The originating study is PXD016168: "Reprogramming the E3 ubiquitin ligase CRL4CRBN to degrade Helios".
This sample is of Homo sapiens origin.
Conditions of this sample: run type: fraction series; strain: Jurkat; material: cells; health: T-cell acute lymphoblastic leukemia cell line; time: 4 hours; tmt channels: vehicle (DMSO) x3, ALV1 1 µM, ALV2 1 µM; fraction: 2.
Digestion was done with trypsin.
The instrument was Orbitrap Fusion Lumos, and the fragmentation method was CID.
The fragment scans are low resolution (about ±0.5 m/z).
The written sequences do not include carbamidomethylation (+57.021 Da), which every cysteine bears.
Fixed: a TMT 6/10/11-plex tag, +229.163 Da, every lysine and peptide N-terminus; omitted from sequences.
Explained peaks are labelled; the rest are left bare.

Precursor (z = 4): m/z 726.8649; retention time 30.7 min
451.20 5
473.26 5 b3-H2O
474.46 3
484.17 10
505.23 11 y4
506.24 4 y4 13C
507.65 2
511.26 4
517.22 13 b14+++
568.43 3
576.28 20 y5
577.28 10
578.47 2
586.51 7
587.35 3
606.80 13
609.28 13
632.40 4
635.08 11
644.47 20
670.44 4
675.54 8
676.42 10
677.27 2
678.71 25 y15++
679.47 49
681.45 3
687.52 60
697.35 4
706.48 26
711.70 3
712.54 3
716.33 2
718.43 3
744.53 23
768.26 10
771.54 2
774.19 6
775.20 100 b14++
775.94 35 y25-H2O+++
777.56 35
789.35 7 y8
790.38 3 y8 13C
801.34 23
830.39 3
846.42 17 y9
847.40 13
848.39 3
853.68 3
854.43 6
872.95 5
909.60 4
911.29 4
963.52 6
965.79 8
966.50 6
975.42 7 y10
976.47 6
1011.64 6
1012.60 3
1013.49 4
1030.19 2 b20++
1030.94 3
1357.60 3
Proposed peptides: {"GGFAQGGHSQGHVVPGGGLEGGGVASQDR": "99%"}
Modifications: only the fixed ones; Elemental formula: C119[13C]4H191N40[15N]O41; Calculated mass: 2903.4226 Da; Intensity explained: 34%; Bonds covered: 6 of 28; Protein: Scaffold attachment factor B2 (SAFB2, Q14151); Position in protein: 904-932; Protein's organism: Homo sapiens; Residues the ladder does not order: G1-V14, P15-L19, G22-V24, S26-R29